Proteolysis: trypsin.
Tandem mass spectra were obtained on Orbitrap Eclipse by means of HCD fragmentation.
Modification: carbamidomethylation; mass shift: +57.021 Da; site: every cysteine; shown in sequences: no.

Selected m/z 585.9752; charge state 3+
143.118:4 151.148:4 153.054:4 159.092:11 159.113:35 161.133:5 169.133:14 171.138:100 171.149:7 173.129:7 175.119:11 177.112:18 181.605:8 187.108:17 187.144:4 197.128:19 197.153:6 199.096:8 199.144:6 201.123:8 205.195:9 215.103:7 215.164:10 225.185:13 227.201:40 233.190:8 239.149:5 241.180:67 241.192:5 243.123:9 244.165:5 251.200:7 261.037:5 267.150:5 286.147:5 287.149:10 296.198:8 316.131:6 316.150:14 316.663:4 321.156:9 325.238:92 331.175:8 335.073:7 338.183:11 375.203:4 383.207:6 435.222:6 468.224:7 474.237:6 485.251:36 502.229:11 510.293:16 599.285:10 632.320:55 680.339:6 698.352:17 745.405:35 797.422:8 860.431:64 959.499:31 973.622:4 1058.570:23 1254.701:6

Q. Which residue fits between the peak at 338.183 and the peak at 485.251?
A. They sit 147.068 apart, and that matches phenylalanine (F) (residue mass 147.068).

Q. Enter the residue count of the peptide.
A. 14 residues.

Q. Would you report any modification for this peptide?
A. No, none.

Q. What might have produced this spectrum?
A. SVEWPVVVDLFFYR, near certain, 99%

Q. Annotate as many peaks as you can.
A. 860.431 [y6] | 632.320 [y4] | 485.251 [y3] | 159.113 [a2] | 745.405 [y5] | 959.499 [y7] | 1058.570 [y8] | 197.128 [int PV] | 187.108 [b2] | 698.352 [b6] | 510.293 [int PVVVD] | 316.150 [b3] | 169.133 [int PV-CO] | 159.092 [W immonium] | 338.183 [y2] | 175.119 [y1] | 502.229 [b4] | 599.285 [b5] | 321.156 [y2-NH3] | 296.198 [int PVV] | 797.422 [b7] | 171.149 [int VV-CO] | 215.103 [int VD] | 468.224 [y3-NH3] | 199.144 [int VV] | 383.207 [int WPV] | 680.339 [b6-H2O] | 316.131 [int EW] | 474.237 [a4] | 1254.701 [y10] | 316.663 [y4 2+]

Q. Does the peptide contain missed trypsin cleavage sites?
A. Zero missed sites.